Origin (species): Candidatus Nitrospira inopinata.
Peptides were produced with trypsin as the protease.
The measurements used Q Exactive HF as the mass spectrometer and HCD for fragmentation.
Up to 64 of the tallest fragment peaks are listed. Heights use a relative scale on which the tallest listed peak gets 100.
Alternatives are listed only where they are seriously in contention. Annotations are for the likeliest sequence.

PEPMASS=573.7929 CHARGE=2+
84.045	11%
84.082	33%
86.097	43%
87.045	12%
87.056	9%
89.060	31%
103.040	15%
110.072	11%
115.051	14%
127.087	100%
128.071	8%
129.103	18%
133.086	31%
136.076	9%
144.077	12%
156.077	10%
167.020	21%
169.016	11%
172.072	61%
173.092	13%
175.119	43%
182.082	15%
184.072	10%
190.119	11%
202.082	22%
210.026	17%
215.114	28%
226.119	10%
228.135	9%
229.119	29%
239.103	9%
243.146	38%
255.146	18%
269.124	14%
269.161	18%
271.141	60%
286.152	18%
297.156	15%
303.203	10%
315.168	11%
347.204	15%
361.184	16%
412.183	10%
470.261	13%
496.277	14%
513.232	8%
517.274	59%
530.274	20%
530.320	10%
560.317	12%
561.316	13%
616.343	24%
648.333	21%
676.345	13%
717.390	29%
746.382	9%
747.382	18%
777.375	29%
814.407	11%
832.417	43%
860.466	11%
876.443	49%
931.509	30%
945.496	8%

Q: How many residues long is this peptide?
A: A total of 11 residues.

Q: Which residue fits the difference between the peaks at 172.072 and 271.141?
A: The difference is 99.069, which corresponds to valine (V), residue mass 99.068.

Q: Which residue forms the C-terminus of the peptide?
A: R, that is, arginine.

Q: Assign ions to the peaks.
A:
ion	m/z
y1 +R	175.119
y3 +AT	347.204
y6 +SVD	648.333
y7 +E	777.375
y8 +V	876.443
b1 +[Carbamyl]-A	115.051
b2 +G	172.072
b3 +V	271.141
a1	87.056
a2	144.077
a3	243.146
E-H2O immonium	84.045

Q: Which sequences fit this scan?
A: [Carbamyl]-AGVVESVDATR (good)

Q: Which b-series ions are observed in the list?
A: b1, b2 and b3.

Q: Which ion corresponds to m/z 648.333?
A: The m/z 648.333 peak is y6, meaning the last 6 residues (SVDATR), charge 1+.